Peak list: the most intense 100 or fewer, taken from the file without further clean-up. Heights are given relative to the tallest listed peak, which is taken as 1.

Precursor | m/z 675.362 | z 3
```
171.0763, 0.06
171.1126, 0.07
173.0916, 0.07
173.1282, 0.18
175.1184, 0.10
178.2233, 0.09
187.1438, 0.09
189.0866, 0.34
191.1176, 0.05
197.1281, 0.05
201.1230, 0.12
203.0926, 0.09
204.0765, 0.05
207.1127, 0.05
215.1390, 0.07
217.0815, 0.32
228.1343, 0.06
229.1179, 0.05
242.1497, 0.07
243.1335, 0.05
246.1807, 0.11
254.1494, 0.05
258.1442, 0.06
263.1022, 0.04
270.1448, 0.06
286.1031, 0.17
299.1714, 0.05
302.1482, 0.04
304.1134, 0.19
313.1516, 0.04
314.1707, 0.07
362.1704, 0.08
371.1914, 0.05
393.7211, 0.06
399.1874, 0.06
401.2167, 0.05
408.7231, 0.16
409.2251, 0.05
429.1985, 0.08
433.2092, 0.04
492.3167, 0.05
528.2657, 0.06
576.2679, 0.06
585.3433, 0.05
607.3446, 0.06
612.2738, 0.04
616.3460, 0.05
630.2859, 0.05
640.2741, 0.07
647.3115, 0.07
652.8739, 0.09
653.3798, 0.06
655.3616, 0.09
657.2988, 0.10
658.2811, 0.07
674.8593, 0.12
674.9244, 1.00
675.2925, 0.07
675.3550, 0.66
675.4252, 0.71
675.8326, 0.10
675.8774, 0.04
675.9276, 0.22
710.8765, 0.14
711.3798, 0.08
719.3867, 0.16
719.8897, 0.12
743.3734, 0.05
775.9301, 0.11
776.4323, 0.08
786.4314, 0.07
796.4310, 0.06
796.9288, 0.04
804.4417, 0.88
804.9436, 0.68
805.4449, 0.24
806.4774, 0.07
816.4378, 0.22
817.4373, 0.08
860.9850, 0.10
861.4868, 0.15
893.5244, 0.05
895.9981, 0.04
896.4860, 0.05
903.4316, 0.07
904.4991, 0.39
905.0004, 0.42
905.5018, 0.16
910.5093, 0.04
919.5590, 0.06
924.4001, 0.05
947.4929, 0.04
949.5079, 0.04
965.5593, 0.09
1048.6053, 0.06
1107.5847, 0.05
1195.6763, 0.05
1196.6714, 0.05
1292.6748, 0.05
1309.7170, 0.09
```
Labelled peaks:
int IG: 171.11
y3++: 173.13
a2: 189.09
int SI: 201.12
int EI-CO: 215.14
b2: 217.08
int LQ: 242.15
int EI: 243.13
y2: 246.18
int SIG: 258.14
int DF: 263.10
b3-H2O: 286.10
int GLQ: 299.17
b3: 304.11
int EIA: 314.17
int DFV: 362.17
b4-H2O: 399.19
y4: 492.32
y5: 607.34
y11++: 655.36
y12-NH3++: 710.88
y12-NH3++ isotope: 711.38
y12++: 719.39
y12++ isotope: 719.89
y13++: 775.93
y13++ isotope: 776.43
y14++: 804.44
y14++ isotope: 804.94
y14++ 2nd isotope: 805.44
y7: 806.48
y15++: 860.99
y15++ isotope: 861.49
y16++: 904.50
y16++ isotope: 905.00
y16++ 2nd isotope: 905.50
y8: 919.56
y9: 1048.61
y10: 1195.68
y10 isotope: 1196.67
y11-NH3: 1292.67
y11: 1309.72
Candidates, best first:
1. SESIGLQNFEIAKDFVVK (99%)
Share of listed intensity explained: 51%
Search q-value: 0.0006
Specificity: one end was not made by the enzyme
Residues the ladder does not order: S1-E2, A12-K13, V17-K18

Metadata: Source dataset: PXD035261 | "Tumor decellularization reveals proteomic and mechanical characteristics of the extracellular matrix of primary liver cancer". The biological source of the sample is Homo sapiens. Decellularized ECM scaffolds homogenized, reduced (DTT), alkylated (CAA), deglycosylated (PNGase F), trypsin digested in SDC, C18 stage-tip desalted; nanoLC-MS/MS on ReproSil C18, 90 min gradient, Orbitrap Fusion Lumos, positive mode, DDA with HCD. Enzyme: trypsin. Fragment spectra were generated by HCD and measured on Orbitrap Fusion Lumos.